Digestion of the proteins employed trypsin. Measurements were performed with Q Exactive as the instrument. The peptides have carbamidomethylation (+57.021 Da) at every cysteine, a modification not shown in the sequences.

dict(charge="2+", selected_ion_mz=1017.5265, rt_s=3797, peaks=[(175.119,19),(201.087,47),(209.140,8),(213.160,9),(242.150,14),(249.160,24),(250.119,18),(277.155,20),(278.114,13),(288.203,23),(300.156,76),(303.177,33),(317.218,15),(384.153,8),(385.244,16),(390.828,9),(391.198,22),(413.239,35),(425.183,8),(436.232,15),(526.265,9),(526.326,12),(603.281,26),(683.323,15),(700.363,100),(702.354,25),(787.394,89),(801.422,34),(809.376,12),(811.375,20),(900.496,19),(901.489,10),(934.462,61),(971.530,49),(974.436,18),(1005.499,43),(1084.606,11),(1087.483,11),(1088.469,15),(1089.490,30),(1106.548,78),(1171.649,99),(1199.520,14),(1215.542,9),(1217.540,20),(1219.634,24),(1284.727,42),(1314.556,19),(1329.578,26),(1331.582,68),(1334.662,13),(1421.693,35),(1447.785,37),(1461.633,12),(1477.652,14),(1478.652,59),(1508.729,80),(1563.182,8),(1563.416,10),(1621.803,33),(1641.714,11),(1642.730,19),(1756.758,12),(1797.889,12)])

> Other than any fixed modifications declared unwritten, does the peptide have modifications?
No.

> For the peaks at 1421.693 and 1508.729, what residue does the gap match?
gap=87.036; residue=serine (S); residue mass=87.032

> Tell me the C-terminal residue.
That is lysine (K).

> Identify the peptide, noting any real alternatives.
AEVILSSDITAFSPNGDGIK
Conf.: 99%

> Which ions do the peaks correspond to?
201.087 b2; 213.160 int. VI; 300.156 b3; 317.218 y3; 384.153 int. PNGD; 385.244 a4; 413.239 b4; 526.326 b5; 700.363 y7; 787.394 y8; 934.462 y9; 1005.499 y10; 1106.548 y11; 1219.634 y12; 1421.693 y14; 1508.729 y15; 1621.803 y16

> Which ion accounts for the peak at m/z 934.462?
Ion: y9. m/z: 934.462. Corresponds to the last 9 residues (FSPNGDGIK), charge 1+.